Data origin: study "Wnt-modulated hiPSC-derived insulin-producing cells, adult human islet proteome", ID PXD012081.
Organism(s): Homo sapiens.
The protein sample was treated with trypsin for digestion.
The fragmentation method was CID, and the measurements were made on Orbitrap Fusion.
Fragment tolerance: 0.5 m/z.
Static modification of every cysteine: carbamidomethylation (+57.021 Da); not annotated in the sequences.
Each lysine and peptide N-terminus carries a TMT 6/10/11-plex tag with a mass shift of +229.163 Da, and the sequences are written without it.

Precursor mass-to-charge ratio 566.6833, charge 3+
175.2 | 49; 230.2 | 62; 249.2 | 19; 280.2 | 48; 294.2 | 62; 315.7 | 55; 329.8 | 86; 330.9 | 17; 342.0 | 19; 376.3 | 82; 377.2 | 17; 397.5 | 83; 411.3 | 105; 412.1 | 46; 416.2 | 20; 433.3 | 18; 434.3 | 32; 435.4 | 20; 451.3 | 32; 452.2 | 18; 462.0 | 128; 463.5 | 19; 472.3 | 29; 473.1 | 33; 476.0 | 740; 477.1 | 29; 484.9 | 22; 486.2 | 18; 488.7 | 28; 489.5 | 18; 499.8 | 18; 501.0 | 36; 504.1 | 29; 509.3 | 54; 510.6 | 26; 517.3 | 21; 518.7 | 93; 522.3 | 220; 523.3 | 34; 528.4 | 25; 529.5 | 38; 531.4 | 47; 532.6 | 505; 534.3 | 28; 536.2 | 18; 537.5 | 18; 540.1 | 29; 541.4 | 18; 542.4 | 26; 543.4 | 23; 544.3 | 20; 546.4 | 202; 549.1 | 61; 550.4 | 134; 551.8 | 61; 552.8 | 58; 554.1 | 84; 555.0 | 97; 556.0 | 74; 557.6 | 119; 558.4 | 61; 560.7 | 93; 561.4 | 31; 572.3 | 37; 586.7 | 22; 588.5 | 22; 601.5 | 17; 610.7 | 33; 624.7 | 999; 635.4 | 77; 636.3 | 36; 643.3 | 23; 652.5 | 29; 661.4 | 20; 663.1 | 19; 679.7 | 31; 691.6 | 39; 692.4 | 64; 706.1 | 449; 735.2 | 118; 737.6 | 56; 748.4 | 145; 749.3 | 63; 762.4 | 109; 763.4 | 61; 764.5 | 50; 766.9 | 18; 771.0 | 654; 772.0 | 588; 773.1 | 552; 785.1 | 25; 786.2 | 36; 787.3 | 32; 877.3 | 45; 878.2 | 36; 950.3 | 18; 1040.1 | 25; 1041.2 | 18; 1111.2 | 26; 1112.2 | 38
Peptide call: KAYELALYLR (near certain, 98%)
Modified residues: only the fixed ones
Error: -0.1 ppm
Cleavages seen: 7 of 9
Organism: Homo sapiens
Ion assignments: 175.2: y1; 451.3: y3; 635.4: y5; 748.4: y6; 329.8: b2++; 411.3: b3++; 476.0: b4++; 532.6: b5++; 624.7: b7++; 706.1: b8++; 762.4: b9++; 546.4: y4-H2O; 560.7: prec-H2O+++; 636.3: y5 isotope; 749.3: y6 isotope